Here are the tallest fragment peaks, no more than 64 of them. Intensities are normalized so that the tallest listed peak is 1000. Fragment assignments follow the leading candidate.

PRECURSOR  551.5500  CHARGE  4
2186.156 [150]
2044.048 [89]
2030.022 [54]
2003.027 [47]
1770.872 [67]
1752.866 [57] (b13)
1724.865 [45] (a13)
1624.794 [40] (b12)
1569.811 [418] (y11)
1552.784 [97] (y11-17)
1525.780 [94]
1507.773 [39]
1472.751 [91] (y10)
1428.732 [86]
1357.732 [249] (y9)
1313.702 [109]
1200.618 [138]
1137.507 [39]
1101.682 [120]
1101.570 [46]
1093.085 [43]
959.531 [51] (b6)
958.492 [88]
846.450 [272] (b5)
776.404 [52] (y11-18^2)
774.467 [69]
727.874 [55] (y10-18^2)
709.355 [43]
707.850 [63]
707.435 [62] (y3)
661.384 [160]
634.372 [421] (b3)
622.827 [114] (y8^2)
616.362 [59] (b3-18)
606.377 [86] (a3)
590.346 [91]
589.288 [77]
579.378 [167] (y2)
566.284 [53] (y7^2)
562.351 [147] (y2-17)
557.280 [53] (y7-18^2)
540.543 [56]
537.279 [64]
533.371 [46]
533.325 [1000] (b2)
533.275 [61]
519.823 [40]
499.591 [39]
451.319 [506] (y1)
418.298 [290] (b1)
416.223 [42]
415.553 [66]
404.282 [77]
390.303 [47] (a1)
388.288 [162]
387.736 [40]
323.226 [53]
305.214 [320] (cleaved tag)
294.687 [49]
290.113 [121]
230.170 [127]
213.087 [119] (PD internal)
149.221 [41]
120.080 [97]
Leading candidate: (+304.21)-LDTPDLLEVGTQQK(+304.21) and a calcium ion in place of two protons (+37.947 Da), position not fixed by the fragments (very likely)
Protein: Intercellular adhesion molecule 1 (Icam1, P13597); Protein's organism: Mus musculus; Measured neutral mass: 2202.171 Da

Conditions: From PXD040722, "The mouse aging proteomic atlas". Sample species: Mus musculus. Conditions of this sample: strain: C57BL/6J; genotype: wild type; mixed in run: ages 6, 15, 24 and 30 months. Enzyme: trypsin. Acquisition instrument: Orbitrap Fusion Lumos.